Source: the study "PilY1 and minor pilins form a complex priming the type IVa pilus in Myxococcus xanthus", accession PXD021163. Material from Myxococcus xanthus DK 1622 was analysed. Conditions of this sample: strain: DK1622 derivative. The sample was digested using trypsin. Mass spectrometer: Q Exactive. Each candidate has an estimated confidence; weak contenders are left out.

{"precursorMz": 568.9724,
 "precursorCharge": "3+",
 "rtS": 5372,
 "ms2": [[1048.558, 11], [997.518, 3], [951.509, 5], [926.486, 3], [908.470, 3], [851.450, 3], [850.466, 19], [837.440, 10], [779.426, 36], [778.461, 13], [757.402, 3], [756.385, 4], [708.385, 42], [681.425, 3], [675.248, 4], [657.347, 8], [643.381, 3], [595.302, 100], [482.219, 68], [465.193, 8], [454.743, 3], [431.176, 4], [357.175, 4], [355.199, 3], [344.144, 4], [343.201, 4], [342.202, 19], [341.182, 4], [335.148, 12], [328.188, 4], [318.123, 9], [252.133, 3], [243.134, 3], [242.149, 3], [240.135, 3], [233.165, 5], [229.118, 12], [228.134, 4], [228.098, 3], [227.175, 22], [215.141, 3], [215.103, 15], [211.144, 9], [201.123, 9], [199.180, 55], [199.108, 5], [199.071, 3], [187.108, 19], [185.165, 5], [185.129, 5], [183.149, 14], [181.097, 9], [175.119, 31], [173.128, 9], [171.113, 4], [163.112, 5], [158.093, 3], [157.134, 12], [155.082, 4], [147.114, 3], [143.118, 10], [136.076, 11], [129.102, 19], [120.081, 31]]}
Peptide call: LLDVESPTAAIIFC(cam)R [99%]
Elemental formula: C76H125N19O23S | Theoretical neutral mass: 1703.8916 Da | Intensity explained: 79% | Backbone bonds with an ion: 11 of 14 | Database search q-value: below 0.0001 | Protein match: DEAD-box ATP-dependent RNA helicase RhpA (deaD, Q1D5I0) | Position in protein: 282-296 | Taxon: Myxococcus xanthus | Neutral mass: 1703.895 Da
Fragment ions:
120.081,immonium F
157.134,int(AI-CO)
158.093,y1-NH3
171.113,int(PT-CO)
175.119,y1
181.097,int(PT-H2O)
185.129,int(AI)
187.108,int(DV-CO)
199.108,int(PT)
199.180,a2
201.123,int(LD-CO)
215.103,int(DV)
227.175,b2
229.118,int(LD)
318.123,y2-NH3
328.188,int(LDV)
335.148,y2
341.182,int(PTAA)
342.202,b3
344.144,int(DVE)
357.175,int(SPTA)
431.176,int(DVES)
465.193,y3-NH3
482.219,y3
595.302,y4
657.347,b6
708.385,y5
779.426,y6
837.440,b8-H2O
850.466,y7
908.470,b9-H2O
926.486,b9
951.509,y8
997.518,b10
1048.558,y9